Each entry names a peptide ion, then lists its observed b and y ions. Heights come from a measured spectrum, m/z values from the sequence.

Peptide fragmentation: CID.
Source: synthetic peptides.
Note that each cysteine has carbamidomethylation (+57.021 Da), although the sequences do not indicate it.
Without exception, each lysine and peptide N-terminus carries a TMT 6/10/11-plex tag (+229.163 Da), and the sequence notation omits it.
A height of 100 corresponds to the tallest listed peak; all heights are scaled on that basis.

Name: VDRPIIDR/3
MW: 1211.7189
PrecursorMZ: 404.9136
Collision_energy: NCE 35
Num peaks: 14
175.119 48 y1
290.146 3 y2
300.687 78 b3^2+
307.187 9 y5^2+
329.239 8 b1
349.213 2 b4^2+
385.238 75 y6^2+
442.751 4 y7^2+
444.266 34 b2
462.297 12 b6^2+
516.314 5 y4
519.811 100 b7^2+
600.367 2 b3
613.367 43 y5

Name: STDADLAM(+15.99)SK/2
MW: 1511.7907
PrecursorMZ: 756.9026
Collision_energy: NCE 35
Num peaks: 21
317.202 6 b1
376.276 13 y1
397.736 1 y5^2+
418.250 5 b2
463.308 12 y2
490.768 2 y7^2+
533.277 95 b3
548.281 1 y8^2+
604.314 9 b4
610.343 9 y3
681.380 14 y4
719.341 100 b5
794.464 47 y5
832.425 19 b6
903.462 21 b7
909.491 7 y6
980.528 53 y7
1050.497 7 b8
1095.555 3 y8
1137.530 6 b9
1196.603 5 y9

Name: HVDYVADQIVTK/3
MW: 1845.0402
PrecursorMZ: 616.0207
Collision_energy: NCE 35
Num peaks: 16
372.698 1 b4^2+
376.276 20 y1
409.271 1 y5^2+
515.264 4 b7^2+
579.293 82 b8^2+
581.324 2 b3
635.835 100 b9^2+
685.369 31 b10^2+
689.476 8 y4
690.882 3 y10^2+
735.893 18 b11^2+
744.388 2 b4
843.456 6 b5
914.493 3 b6
1029.520 3 b7
1157.579 2 b8

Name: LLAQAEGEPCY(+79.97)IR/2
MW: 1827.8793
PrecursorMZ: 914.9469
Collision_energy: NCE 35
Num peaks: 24
288.203 1 y2
343.254 18 b1
456.338 21 b2
487.694 1 y7^2+
527.375 25 b3
531.233 3 y3
587.734 2 y9^2+
651.763 1 y10^2+
655.434 39 b4
691.263 4 y4
726.471 23 b5
743.823 1 y12^2+
788.316 100 y5
855.514 56 b6
974.380 51 y7
1041.578 94 b8
1103.423 4 y8
1138.631 5 b9
1174.460 22 y9
1298.661 3 b10
1373.556 23 y11
1486.640 13 y12
1541.691 3 b11
1654.775 9 b12

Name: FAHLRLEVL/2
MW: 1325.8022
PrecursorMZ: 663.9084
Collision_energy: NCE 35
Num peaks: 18
231.170 2 y2
349.713 12 b4^2+
377.239 17 b1
427.764 33 b5^2+
440.274 1 y7^2+
448.276 20 b2
475.793 28 y8^2+
484.306 9 b6^2+
548.827 100 b7^2+
585.335 34 b3
598.361 51 b8^2+
629.398 9 y5
698.419 12 b4
742.482 12 y6
854.520 2 b5
879.541 22 y7
950.578 33 y8
1096.646 4 b7

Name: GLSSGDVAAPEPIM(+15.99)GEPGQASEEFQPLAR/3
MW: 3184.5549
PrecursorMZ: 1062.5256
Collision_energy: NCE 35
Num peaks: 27
456.293 16 y4
584.352 6 y5
715.357 28 y13^2+
731.420 5 y6
746.388 5 b6
808.389 4 y15^2+
845.457 9 b7
860.462 6 y7
881.907 5 y16^2+
916.494 30 b8
986.975 26 y18^2+
987.531 100 b9
989.505 10 y8
1076.537 9 y9
1100.023 67 y20^2+
1135.542 34 y21^2+
1147.574 10 y10
1171.060 8 y22^2+
1213.626 31 b11
1220.594 2 y23^2+
1275.633 2 y11
1423.763 7 b13
1429.707 18 y13
1570.798 3 b14
1615.771 3 y15
1756.862 12 b16
1762.807 1 y16

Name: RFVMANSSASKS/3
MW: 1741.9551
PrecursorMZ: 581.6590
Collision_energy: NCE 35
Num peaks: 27
193.639 4 b1^2+
267.173 2 b2^2+
316.708 4 b3^2+
382.228 6 b4^2+
386.271 4 b1
417.747 15 b5^2+
455.246 2 y7^2+
463.308 51 y2
474.768 55 b6^2+
518.284 62 b7^2+
533.340 4 b2
550.340 100 y3
561.800 79 b8^2+
597.319 45 b9^2+
621.377 68 y4
632.408 11 b3
640.835 30 b10^2+
708.409 45 y5
763.449 9 b4
795.441 85 y6
819.464 11 b11^2+
834.486 11 b5
909.484 9 y7
948.529 13 b6
980.521 4 y8
1035.561 4 b7
1122.593 2 b8

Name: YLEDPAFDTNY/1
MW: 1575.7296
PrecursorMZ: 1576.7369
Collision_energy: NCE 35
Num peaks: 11
506.318 3 b2
635.360 10 b3
750.387 100 b4
827.357 6 y7
847.440 2 b5
918.477 8 b6
1065.545 10 b7
1180.572 43 b8
1184.511 1 y10
1281.620 6 b9
1395.663 13 b10

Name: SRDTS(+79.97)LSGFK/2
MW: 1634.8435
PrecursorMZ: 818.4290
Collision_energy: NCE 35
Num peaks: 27
317.202 7 b1
376.276 97 y1
428.692 2 b5^2+
473.303 77 b2
474.244 18 y6^2+
485.234 4 b6^2+
523.344 8 y2
524.768 3 y7^2+
528.750 2 b7^2+
557.261 3 b8^2+
580.366 18 y3
582.281 8 y8^2+
588.330 42 b3
630.795 100 b9^2+
660.332 8 y9^2+
667.398 39 y4
689.378 18 b4
780.482 46 y5
856.376 2 b5
947.480 13 y6
969.460 10 b6
1048.528 34 y7
1056.492 5 b7
1113.514 8 b8
1163.555 15 y8
1260.582 19 b9
1319.656 2 y9